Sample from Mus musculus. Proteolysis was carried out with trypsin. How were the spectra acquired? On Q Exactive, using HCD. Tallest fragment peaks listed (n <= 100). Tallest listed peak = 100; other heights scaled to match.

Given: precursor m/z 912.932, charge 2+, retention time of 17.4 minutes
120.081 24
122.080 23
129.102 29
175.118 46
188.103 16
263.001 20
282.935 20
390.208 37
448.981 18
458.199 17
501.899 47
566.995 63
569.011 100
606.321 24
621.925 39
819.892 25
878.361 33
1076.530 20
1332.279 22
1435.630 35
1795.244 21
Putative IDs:
#1 ADRDQYELLCLDNTR (confidence 90%)
Mods: none | Calculated monoisotopic mass: 1823.8472 Da | Matched intensity: 31% | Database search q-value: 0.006 | Protein's organism: Mus musculus | Measured neutral mass: 1823.849 Da | Order taken from the database: A1-D2, R3-D4, Q5-Y6, L8-D12, N13-T14
Annotation:
- 175.118: y1
- 390.208: y3
- 458.199: b4
- 819.892: y13++
- 878.361: b7
- 1076.530: y9
- 1435.630: b12